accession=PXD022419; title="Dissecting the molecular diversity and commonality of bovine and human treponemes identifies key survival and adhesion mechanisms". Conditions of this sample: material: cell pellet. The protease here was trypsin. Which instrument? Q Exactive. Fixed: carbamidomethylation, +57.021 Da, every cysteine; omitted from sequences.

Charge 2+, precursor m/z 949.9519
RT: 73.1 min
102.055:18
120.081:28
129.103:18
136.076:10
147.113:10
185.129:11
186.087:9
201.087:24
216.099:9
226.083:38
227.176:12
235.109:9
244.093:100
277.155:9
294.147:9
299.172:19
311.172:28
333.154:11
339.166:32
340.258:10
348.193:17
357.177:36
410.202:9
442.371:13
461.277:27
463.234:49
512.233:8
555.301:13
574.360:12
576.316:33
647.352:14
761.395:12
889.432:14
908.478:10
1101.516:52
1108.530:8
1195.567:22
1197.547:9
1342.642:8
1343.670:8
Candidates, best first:
1. ENLAEFSEAFNALGQMK (0.99)
Elemental formula: C83H127N21O28S | Monoisotopic mass: 1897.8880 Da | Mass error: +0.6 ppm | Protein match: Uncharacterized protein (FUT82_12870, A0A0B7GZW9) | Protein positions: 429-445 | Precursor neutral mass: 1897.889 Da | Residues whose order the peaks leave open: E1-N2, A4-E5, E8-A9, G14-M16
Ion assignments:
102.055 → a1
120.081 → imm. F
129.103 → y1-H2O
147.113 → y1
185.129 → internal-LA
186.087 → internal-NA
201.087 → internal-AE
216.099 → a2
226.083 → b2-H2O
235.109 → internal-FS
244.093 → b2
299.172 → internal-NLA
333.154 → internal-AFN
339.166 → b3-H2O
357.177 → b3
410.202 → b4-H2O
463.234 → y4
576.316 → y5
647.352 → y6
761.395 → y7
908.478 → y8
1108.530 → y10
1195.567 → y11
1342.642 → y12